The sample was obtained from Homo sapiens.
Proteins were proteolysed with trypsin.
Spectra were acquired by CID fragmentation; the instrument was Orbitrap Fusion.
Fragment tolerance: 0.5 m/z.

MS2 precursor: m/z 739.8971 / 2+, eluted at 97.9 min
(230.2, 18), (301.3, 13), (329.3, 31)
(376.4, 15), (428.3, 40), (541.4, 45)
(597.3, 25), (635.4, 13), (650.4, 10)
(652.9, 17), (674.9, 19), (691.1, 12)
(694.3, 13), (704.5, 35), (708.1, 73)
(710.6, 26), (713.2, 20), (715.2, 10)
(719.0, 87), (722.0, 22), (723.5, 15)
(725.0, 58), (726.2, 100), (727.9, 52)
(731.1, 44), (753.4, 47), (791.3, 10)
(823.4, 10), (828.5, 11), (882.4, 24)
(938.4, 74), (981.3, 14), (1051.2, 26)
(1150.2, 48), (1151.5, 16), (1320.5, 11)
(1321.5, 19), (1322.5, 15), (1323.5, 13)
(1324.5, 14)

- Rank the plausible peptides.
  [TMT6plex]-VVLPDEVC[Carbamidomethyl]YR
ID confidence: very strong

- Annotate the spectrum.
    726.2 y5+
  938.4 y7+
  1150.2 y9+
  753.4 b5+
  541.4 b3+
  731.1 p-H2O++
  428.3 b2+
  329.3 b1+
  597.3 y4+
  882.4 b6+
  981.3 b7+
  301.3 a1+
  823.4 y6-H2O+

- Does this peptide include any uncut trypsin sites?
  Missed sites: 0.

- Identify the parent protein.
  DENN domain-containing protein 4B (DENND4B, O75064), residues 808 to 817.

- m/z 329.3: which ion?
  Peak at m/z 329.3, assigned b1+: the first residue (V), charge 1+.